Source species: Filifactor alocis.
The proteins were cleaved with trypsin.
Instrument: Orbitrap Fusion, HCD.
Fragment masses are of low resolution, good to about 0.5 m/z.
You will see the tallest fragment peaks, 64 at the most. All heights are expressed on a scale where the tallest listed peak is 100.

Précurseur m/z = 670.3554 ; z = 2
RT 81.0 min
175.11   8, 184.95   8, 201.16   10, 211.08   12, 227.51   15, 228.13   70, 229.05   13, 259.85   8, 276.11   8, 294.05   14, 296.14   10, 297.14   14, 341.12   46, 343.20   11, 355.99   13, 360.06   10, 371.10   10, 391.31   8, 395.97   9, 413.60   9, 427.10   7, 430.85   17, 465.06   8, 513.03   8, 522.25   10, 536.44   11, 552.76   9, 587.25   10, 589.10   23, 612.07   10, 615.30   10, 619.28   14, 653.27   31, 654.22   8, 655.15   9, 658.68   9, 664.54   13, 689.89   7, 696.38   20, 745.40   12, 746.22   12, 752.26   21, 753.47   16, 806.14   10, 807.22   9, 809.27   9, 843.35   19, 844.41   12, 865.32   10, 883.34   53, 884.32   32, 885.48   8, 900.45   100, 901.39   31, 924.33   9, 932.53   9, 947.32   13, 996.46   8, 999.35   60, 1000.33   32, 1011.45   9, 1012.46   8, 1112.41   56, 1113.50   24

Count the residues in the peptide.
12 residues.

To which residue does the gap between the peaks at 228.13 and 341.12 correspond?
Subtraction gives 112.99, which matches the residue mass of leucine or isoleucine (L/I) (113.08).

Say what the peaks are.
175.11 [y1 +R] | 276.11 [y2 +T] | 696.38 [y6] | 843.35 [y7 +F] | 900.45 [y8 +G] | 999.35 [y9 +V] | 1112.41 [y10 +L] | 228.13 [b2 +VQ] | 341.12 [b3 +L] | 211.08 [b2-17] | 844.41 [y7 iso1] | 901.39 [y8 iso1] | 1000.33 [y9 iso1] | 1113.50 [y10 iso1]

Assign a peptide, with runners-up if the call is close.
* VQLVGFGSFETR, 99%

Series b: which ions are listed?
b2 and b3.

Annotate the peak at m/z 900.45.
The m/z 900.45 peak is y8, meaning the last 8 residues (GFGSFETR), charge 1+.

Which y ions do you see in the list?
y1, y2, y6, y7, y8, y9 and y10.

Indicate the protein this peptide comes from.
DNA-binding protein HU (hup, D6GS02), residues 42 to 53.